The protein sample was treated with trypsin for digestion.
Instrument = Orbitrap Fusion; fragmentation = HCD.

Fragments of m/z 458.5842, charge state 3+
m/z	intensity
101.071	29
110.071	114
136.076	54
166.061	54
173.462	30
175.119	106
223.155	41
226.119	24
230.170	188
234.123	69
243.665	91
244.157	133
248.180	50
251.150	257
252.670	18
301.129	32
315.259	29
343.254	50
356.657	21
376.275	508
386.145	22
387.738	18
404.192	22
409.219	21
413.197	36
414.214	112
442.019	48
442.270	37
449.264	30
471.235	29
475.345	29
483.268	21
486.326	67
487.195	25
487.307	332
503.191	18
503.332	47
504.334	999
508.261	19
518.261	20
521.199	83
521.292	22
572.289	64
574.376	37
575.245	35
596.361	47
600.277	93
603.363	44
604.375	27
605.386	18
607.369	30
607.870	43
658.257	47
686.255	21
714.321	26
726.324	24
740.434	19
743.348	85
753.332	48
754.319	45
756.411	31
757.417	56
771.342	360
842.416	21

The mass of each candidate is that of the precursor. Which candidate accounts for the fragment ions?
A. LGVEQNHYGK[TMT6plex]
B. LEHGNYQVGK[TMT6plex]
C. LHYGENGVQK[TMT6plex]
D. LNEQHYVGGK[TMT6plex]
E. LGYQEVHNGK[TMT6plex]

(C)
Matching the b and y ions to the spectrum gives 3 for A, 3 for B, 10 for C, 2 for D and 3 for E.

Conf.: firm
Marked peaks: y2 504.334, y1 376.275, b7 771.342, y2-NH3 487.307, b2 251.150, cleaved tag 230.170, y2-NH3++ 244.157, imm H 110.071, b3 414.214, b5 600.277, a7 743.348, y2-H2O 486.326, imm Y 136.076, b7-H2O 753.332, b7-NH3 754.319, a2 223.155, internal HY 301.129, b4 471.235, imm Q 101.071, b6 714.321, internal HYGE 487.195, y5++ 387.738, y2++ 252.670